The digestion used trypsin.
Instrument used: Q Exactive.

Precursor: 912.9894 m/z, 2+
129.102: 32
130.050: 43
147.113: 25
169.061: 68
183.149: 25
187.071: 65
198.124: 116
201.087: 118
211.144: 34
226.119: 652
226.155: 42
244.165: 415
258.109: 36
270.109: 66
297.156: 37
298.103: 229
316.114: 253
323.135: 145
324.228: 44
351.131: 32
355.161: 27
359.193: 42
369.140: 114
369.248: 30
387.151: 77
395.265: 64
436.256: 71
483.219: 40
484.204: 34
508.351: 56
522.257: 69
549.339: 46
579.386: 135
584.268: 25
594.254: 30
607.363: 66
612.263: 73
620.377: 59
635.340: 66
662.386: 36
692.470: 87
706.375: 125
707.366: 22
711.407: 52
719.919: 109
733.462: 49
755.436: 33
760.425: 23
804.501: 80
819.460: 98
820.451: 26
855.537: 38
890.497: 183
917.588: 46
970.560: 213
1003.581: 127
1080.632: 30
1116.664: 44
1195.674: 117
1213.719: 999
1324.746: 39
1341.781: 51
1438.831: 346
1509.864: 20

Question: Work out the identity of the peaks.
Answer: y_1 +K (147.113); y_2 +P (244.165); y_3 +D (359.193); y_4 +Y (522.257); y_5 +I (635.340); y_6 +A (706.375); y_7 +L (819.460); y_8 +A (890.497); y_9 +L (1003.581); y_10 +L (1116.664); y_11 +P (1213.719); y_11++ (607.363); y_12 +Q (1341.781); y_13 +P (1438.831); y_13++ (719.919); y_14 +A (1509.864); y_14++ (755.436); b_2 +EG (187.071); b_3 +E (316.114); b_4 +A (387.151); b_5 +P (484.204); b_6 +Q (612.263); y_1-H2O (129.102); y_2-H2O (226.155); y_12-NH3 (1324.746); y_12-H2O++ (662.386); y_13-NH3++ (711.407); b_2-H2O (169.061); b_3-H2O (298.103); b_4-H2O (369.140); b_6-H2O (594.254); a_6 (584.268); internal PL-CO (183.149); internal PQ-CO (198.124); internal EA (201.087); internal PL (211.144); internal PQ (226.119); internal GEA (258.109); internal APQ (297.156); internal PLL (324.228); internal GEAP (355.161); internal LALA (369.248); internal PLLA (395.265); internal PQPL (436.256); internal PLLAL (508.351); internal PQPLL (549.339); internal PLLALA (579.386); internal PQPLLA (620.377)

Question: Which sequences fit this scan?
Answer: EGEAPQPLLALAIYDPK - 99%

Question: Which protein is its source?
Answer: Invasion associated locus B family protein (F7D13_10325, A0ABX6EML4, Methylocystis rosea), residues 83 to 99; the same sequence is also encoded elsewhere (other genes: 1).